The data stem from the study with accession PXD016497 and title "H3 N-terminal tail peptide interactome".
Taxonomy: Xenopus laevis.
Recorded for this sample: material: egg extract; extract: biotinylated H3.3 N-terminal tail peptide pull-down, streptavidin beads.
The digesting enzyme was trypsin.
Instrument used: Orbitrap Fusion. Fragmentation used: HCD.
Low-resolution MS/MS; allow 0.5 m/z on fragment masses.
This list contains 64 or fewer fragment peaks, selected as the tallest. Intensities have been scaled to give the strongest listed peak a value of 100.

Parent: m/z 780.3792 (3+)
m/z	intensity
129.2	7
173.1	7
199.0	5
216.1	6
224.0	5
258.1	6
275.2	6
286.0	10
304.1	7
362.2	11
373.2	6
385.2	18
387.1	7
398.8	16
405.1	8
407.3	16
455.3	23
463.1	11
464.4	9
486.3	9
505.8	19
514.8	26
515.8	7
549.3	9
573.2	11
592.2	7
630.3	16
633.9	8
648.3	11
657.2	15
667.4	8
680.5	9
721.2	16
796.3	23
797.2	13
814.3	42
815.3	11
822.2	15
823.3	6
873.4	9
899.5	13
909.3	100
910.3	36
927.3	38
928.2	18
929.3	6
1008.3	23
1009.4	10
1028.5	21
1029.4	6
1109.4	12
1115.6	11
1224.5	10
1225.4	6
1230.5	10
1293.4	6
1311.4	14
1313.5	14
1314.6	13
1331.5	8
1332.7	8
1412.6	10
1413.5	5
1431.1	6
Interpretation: REVTSGPSLTSDTVSTEETSQK
Assignment confidence: 99%
Calculated mass: 2338.1136 Da
Mass error: +0.9 ppm
Cleavages seen: 18 of 21
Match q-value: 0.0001
From protein: MICOS complex subunit (apoo.L, Q6NUG2)
Location: 196-217
Protein's organism: Xenopus laevis
Fragment ions:
  275.2 y2 +QK
  362.2 y3 +S
  463.1 y4 +T
  592.2 y5 +E
  721.2 y6 +E
  822.2 y7 +T
  909.3 y8 +S
  1008.3 y9 +V
  1109.4 y10 +T
  1224.5 y11 +D
  1311.4 y12 +S
  1412.6 y13 +T
  286.0 b2 +RE
  385.2 b3 +V
  486.3 b4 +T
  573.2 b5 +S
  630.3 b6 +G
  814.3 b8 +PS
  464.4 b9²⁺ +L
  1028.5 b10 +T
  514.8 b10²⁺
  1115.6 b11 +S
  1230.5 b12 +D
  1331.5 b13 +T
  1293.4 y12-H2O
  796.3 b8-H2O
  549.3 b11-H2O²⁺
  1313.5 b13-H2O
  657.2 b13-H2O²⁺
  455.3 y8²⁺ or b9-H2O²⁺
  927.3 y18²⁺ or b9
  797.2 b8-H2O iso1
  815.3 b8 iso1
  823.3 y7 iso1
  910.3 y8 iso1
  1009.4 y9 iso1
  1029.4 b10 iso1
  1225.4 y11 iso1
  1314.6 b13-H2O iso1
  1413.5 y13 iso1